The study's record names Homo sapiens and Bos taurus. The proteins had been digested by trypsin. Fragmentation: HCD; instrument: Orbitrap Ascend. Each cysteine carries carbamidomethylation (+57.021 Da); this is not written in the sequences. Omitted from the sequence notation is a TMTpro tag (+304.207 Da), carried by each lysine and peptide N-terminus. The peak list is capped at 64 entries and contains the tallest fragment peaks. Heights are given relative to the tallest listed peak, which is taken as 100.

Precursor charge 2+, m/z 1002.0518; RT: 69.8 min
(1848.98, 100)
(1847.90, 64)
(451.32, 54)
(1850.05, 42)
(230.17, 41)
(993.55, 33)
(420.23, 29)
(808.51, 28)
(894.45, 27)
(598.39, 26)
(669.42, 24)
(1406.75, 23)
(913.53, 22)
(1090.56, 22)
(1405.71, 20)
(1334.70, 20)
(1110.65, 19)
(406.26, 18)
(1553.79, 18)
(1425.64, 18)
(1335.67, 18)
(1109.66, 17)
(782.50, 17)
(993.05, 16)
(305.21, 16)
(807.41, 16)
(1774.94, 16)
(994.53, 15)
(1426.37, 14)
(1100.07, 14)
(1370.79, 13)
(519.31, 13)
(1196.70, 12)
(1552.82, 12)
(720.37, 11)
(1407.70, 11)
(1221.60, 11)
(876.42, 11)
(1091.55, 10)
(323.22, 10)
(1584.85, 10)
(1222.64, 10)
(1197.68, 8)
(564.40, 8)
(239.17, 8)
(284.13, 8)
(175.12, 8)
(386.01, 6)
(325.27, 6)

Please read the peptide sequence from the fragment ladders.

The precursor, m/z 1002.0518 with charge state 2+, has neutral mass 2002.089 Da.

Stepping through the y ions from the C-terminus, beginning from water plus a proton (19.018):
y1 451.32: +432.30 = K(+304.21)
y2 598.39: +147.07 = F
y3 669.42: +71.03 = A
y4 782.50: +113.08 = L/I
y ion 1109.66: +327.16 = a gap of unknown composition
y ion 1196.70: +87.04 = S
Delta mass, final y ion to intact peptide (MH+): 806.40 = a gap of unknown composition

b-ion ladder, read starting at the N-terminus, from a single proton (1.007):
b1 420.23: +419.22 = D with the terminal +304.21
b2 519.31: +99.08 = V
b4 720.37: +201.06 = tentatively N + S, order unknown
b5 807.41: +87.04 = S
b6 894.45: +87.04 = S
b8 1090.56: +196.11 = tentatively P + V, order unknown
b9 1221.60: +131.04 = M
b10 1334.70: +113.10 = L/I
b12 1552.82: +218.12 = tentatively A + F, order unknown
The gap from the last b ion to the whole peptide (MH+, less water) is 432.27, which corresponds to K(+304.21)

Combined: DV<gap 201.06>SS<gap 196.11>MLAFK. These steps give only the mass of each gap. Leu and Ile weigh the same, so both are written L.

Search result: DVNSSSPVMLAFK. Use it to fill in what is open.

Gap 201.06 -> NS (201.075)
Gap 196.11 -> PV (196.121)
Whole peptide: calculated 2002.105 Da, measured 2002.089.

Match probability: 99%
Peaks accounted for: [(451.32, "y1"), (598.39, "y2"), (669.42, "y3"), (782.50, "y4"), (1109.66, "y7"), (1196.70, "y8"), (1370.79, "y10"), (420.23, "b1"), (519.31, "b2"), (720.37, "b4"), (807.41, "b5"), (894.45, "b6"), (1090.56, "b8"), (1221.60, "b9"), (1334.70, "b10"), (1405.71, "b11"), (1552.82, "b12"), (993.05, "p-H2O++"), (993.55, "p-NH3++"), (305.21, "cleaved tag")]